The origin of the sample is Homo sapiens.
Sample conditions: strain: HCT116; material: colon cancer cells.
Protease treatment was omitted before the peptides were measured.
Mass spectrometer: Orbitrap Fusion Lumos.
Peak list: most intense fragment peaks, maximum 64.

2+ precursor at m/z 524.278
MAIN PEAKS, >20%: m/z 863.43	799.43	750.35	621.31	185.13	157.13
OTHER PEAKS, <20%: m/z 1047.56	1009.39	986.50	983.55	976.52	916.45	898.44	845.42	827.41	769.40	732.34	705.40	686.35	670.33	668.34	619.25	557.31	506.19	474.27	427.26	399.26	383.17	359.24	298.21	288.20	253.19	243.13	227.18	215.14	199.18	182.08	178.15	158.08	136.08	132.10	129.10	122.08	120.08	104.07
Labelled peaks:
  132.10 y1 +L
  288.20 y2 +R
  359.24 y3 +A
  474.27 y4 +D
  621.31 y5 +M(ox)
  750.35 y6 +E
  863.43 y7 +L
  976.52 y8 +L
  185.13 b2 +AL
  298.21 b3 +L
  427.26 b4 +E
  916.45 b8
  557.31 y5-CH4SO
  686.35 y6-CH4SO
  732.34 y6-H2O
  799.43 y7-CH4SO
  845.42 y7-H2O
  157.13 a2
  399.26 a4
  1047.56 p
  199.18 internal LL-CO
  215.14 internal LE-CO
  227.18 internal LL
  243.13 internal LE
Rank 1: ALLEM(ox)DARL [99%]
Modified residues: oxidation on M5 | Elemental formula: C44H78N12O15S | Calculated monoisotopic mass: 1046.5430 Da | Matched intensity: 85% | Protein: Exosome complex component RRP41 (EXOSC4, Q9NPD3) | Protein positions: 197-205 | Neutral mass: 1046.541 Da | Residues whose order the peaks leave open: none